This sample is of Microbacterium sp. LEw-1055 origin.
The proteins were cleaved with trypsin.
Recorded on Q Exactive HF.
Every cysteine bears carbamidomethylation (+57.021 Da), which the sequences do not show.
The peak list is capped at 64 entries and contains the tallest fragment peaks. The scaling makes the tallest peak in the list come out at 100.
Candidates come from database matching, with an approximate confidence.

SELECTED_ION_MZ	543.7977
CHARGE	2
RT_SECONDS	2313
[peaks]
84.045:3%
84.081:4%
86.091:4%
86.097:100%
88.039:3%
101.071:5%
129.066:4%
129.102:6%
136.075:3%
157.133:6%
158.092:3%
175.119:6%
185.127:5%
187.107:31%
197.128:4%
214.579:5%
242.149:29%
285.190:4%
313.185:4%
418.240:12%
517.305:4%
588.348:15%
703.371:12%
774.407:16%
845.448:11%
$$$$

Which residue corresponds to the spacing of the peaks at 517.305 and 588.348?
Taking the difference yields 71.043, in agreement with alanine (A), residue mass 71.037.

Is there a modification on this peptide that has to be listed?
Negative.

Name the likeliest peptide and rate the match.
GALAADAVGVSR (near certain)

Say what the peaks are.
175.119 y1
418.240 y4
517.305 y5
588.348 y6
703.371 y7
774.407 y8
845.448 y9
129.066 b2
242.149 b3
313.185 b4
158.092 y1-NH3
101.071 a2
285.190 a4
157.133 internal AL-CO
185.127 internal AL
187.107 internal VS
86.097 immonium L/I
88.039 immonium D

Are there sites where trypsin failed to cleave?
No, none.

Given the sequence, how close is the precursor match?
The mass error is -1.9 ppm, as the calculated m/z is 543.7987.